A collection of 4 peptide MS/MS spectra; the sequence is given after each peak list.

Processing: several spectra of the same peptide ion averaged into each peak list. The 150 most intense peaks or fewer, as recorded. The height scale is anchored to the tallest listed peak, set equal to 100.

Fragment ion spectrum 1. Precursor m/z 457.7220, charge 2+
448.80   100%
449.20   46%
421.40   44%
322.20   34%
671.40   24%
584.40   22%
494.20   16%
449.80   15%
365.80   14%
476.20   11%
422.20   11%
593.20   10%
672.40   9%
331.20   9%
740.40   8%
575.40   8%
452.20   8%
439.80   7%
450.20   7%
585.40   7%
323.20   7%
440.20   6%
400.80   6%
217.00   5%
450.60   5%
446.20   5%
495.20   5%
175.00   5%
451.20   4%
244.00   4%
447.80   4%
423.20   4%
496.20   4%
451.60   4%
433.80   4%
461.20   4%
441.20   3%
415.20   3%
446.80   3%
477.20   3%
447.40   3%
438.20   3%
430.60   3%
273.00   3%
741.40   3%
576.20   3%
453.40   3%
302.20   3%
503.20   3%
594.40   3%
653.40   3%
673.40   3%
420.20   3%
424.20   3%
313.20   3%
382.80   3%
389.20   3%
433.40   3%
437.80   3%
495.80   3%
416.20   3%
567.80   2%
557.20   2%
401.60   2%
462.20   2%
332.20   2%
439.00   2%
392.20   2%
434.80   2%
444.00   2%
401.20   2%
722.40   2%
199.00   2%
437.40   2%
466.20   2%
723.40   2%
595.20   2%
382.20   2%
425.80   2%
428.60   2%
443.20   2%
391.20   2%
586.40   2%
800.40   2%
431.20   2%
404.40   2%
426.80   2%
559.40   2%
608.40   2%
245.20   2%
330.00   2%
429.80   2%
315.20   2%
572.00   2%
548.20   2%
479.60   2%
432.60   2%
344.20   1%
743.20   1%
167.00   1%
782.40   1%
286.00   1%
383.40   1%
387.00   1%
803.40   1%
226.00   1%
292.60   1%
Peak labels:
313.20 → b4-H2O
322.20 → y2
331.20 → b4
421.40 → y3
422.20 → y3 isotope
448.80 → prec-H2O²⁺
476.20 → b5-H2O
477.20 → b5-H2O isotope
494.20 → b5
495.20 → b5 isotope
575.40 → b6-H2O
584.40 → y4
585.40 → y4 isotope
593.20 → b6
653.40 → y5-H2O
671.40 → y5
672.40 → y5 isotope
722.40 → b7-H2O
740.40 → b7
741.40 → b7 isotope
800.40 → y6
Best candidate: GGESYVFR
Conf.: 99%
Other possibilities: n/a
Elemental formula: C41H59N11O13
Theoretical neutral mass: 913.4294 Da

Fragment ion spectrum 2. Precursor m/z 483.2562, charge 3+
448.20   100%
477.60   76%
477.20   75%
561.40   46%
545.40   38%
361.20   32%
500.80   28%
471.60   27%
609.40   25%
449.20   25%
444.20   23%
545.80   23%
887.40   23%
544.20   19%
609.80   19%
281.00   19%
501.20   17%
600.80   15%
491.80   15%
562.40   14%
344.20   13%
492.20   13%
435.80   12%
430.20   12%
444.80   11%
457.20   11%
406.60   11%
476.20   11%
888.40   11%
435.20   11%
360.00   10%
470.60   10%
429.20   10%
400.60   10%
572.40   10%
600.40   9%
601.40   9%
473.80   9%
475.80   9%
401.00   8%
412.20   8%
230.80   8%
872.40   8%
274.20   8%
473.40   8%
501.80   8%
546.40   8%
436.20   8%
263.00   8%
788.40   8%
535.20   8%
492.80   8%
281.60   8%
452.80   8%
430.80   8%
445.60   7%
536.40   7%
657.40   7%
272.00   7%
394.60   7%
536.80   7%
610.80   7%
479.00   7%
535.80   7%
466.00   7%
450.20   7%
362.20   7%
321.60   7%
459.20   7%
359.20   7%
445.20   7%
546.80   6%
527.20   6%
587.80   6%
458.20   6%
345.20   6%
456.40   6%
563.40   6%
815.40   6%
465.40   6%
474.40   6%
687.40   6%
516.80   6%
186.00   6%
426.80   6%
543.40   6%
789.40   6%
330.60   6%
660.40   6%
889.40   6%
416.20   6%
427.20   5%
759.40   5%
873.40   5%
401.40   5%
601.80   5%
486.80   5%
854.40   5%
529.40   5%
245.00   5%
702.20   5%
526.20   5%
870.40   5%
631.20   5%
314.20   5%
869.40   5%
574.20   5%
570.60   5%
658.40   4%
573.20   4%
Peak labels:
274.20 → y2
344.20 → y3-NH3
361.20 → y3
362.20 → y3 isotope
416.20 → b4
430.20 → y4-H2O
435.20 → b8-H2O²⁺
448.20 → y4
449.20 → y4 isotope
477.60 → prec-H2O³⁺
491.80 → b9-H2O²⁺
500.80 → b9²⁺
516.80 → y9²⁺
526.20 → b5-H2O
527.20 → b5-NH3
544.20 → b5
545.40 → y10²⁺
561.40 → y5
562.40 → y5 isotope
609.40 → y11²⁺
660.40 → y6
788.40 → b7
887.40 → b8
888.40 → b8 isotope
Best candidate: DDQGKPFVLSSVR
Conf.: 99%
Other possibilities: n/a
Elemental formula: C63H102N18O21
Theoretical neutral mass: 1446.7467 Da

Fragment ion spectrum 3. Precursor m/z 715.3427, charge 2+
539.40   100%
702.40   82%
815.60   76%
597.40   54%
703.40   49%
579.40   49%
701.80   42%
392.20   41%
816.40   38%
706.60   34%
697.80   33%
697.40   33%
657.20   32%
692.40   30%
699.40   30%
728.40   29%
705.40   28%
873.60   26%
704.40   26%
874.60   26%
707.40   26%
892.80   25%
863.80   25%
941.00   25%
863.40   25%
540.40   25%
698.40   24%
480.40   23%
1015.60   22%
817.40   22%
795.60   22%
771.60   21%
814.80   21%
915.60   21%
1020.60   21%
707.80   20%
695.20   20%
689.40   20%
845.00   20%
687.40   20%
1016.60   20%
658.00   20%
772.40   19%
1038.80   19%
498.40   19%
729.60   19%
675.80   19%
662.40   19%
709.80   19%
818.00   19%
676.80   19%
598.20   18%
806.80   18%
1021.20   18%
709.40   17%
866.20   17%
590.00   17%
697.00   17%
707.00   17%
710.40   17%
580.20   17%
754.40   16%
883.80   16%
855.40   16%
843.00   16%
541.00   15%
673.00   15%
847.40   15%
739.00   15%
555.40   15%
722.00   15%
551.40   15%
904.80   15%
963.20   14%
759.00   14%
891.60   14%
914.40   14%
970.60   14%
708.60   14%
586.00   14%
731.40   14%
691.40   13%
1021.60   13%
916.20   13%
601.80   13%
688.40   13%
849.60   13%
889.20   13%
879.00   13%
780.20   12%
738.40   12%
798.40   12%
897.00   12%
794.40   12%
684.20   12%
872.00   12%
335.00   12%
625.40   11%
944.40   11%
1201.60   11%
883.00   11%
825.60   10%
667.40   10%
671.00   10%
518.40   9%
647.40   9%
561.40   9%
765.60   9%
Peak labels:
392.20 → y3
498.40 → b5-H2O
539.40 → y4
540.40 → y4 isotope
597.40 → b6-H2O
702.40 → y5
703.40 → y5 isotope
706.60 → prec-H2O²⁺
728.40 → b7
815.60 → y6
816.40 → y6 isotope
873.60 → b8-H2O
891.60 → b8
914.40 → y7
1015.60 → y8
1020.60 → b9-H2O
1201.60 → y10
Best candidate: EVGETVLYFGC(cam)R
Conf.: 99%
Other possibilities: n/a
Elemental formula: C63H96N16O20S
Theoretical neutral mass: 1428.6708 Da

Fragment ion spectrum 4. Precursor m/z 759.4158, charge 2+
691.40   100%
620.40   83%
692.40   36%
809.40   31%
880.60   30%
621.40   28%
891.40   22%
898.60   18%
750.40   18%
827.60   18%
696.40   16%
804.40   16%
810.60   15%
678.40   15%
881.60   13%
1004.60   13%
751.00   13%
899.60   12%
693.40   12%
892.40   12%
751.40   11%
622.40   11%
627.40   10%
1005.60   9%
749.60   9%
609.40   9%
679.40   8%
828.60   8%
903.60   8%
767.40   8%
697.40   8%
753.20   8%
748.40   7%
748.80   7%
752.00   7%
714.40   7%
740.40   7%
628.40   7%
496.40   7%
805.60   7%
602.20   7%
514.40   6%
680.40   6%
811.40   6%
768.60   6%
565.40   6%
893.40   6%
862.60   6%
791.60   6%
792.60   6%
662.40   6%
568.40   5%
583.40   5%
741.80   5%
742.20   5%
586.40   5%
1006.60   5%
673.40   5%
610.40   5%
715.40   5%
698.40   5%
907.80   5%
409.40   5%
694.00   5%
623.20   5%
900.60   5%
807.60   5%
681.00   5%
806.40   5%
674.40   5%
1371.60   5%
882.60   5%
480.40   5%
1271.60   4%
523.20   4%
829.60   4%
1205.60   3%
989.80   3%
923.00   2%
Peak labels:
496.40 → b5-H2O
514.40 → b5
523.20 → y5
609.40 → b6-H2O
620.40 → y6
621.40 → y6 isotope
627.40 → b6
673.40 → y7-H2O
691.40 → y7
692.40 → y7 isotope
696.40 → b7-H2O
697.40 → b7-H2O isotope
714.40 → b7
750.40 → prec-H2O²⁺
804.40 → y8
805.60 → y8 isotope
827.60 → b8
828.60 → b8 isotope
880.60 → b9-H2O
881.60 → b9-H2O isotope
891.40 → y9
892.40 → y9 isotope
898.60 → b9
899.60 → b9 isotope
1004.60 → y10
1005.60 → y10 isotope
Best candidate: LAESLLSIAPSGMTK
Conf.: 99%
Other possibilities: n/a
Elemental formula: C66H116N16O22S
Theoretical neutral mass: 1516.8171 Da

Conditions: The sample was prepared from Danio rerio. Fragmentation type: CID. Fragment tolerance: 0.5 m/z.